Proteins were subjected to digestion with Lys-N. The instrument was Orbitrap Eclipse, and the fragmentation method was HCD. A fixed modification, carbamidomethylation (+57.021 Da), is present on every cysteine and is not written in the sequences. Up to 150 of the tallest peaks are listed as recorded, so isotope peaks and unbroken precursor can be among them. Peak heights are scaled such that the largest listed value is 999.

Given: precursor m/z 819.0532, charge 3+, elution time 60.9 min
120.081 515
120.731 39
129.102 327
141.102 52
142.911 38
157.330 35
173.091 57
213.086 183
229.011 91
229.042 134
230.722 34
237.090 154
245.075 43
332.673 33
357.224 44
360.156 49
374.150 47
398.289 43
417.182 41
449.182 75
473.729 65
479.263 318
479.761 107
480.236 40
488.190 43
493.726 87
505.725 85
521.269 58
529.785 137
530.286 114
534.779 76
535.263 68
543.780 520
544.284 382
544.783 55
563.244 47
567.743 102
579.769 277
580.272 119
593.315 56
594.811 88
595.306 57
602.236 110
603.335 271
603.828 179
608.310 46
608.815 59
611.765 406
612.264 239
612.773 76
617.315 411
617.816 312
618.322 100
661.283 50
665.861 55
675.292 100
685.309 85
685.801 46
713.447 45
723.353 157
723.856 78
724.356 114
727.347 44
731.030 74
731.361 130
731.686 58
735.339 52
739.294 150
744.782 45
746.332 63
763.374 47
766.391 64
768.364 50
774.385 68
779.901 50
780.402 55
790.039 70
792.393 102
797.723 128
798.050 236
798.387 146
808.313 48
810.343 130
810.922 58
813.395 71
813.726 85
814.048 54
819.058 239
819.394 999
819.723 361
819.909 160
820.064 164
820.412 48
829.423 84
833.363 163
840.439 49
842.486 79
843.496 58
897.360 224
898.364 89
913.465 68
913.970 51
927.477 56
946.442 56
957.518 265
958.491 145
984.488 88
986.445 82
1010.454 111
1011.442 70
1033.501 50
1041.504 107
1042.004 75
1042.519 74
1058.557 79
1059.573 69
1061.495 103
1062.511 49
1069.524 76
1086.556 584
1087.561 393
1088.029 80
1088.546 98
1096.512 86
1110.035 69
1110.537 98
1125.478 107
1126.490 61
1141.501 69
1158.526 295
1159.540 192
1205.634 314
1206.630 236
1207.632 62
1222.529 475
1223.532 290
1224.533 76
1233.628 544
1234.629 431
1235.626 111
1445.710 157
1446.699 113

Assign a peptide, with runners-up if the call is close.
KLRFPAEDEFPDLSAHNNHM[+15.9949]A
How sure: confident, 99%

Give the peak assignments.
237.09 y2 +M[+15.9949]A; 374.15 y3 +H; 488.19 y4 +N; 602.24 y5 +N; 739.29 y6 +H; 810.34 y7 +A; 897.36 y8 +S; 449.18 y8++; 1010.45 y9 +L; 505.73 y9++; 1125.48 y10 +D; 563.24 y10++; 1222.53 y11 +P; 611.77 y11++; 685.31 y12++ +F; 398.29 b3 +KLR; 713.45 b6 +FPA; 357.22 b6++; 842.49 b7 +E; 957.52 b8 +D; 479.26 b8++; 1086.56 b9 +E; 543.78 b9++; 1233.63 b10 +F; 617.32 b10++; 1445.71 b12 +PD; 723.35 b12++; 779.90 b13++ +L; 927.48 b16++ +SAH; 984.49 b17++ +N; 1041.50 b18++ +N; 1110.04 b19++ +H; 173.09 y2-CH4SO; 675.29 y6-CH4SO; 746.33 y7-CH4SO; 833.36 y8-CH4SO; 473.73 y9-CH4SO++; 1158.53 y11-CH4SO; 579.77 y11-CH4SO++; 1069.52 b9-NH3; 534.78 b9-H2O++; 535.26 b9-NH3++; 608.31 b10-H2O++; 608.82 b10-NH3++; 1205.63 a10; 797.72 p-CH4SO+++; 819.06 p+++; 213.09 int. PD; 245.08 int. ED; 360.16 int. FPD; 120.08 F immonium; 479.76 b8++ isotope; 544.28 b9++ isotope; 544.78 b9++ 2nd isotope; 580.27 y11-CH4SO++ isotope; 612.26 y11++ isotope; 617.82 b10++ isotope; 618.32 b10++ 2nd isotope; 723.86 b12++ isotope; 724.36 b12++ 2nd isotope; 780.40 b13++ isotope; 843.50 b7 isotope; 898.36 y8 isotope; 1042.00 b18++ isotope; 1087.56 b9 isotope; 1110.54 b19++ isotope; 1126.49 y10 isotope; 1159.54 y11-CH4SO isotope; 1206.63 a10 isotope; 1207.63 a10 2nd isotope; 1223.53 y11 isotope; 1224.53 y11 2nd isotope; 1234.63 b10 isotope; 1235.63 b10 2nd isotope

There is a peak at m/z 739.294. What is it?
For m/z 739.294, the assignment is y6: the last 6 residues (HNNHMA), charge 1+.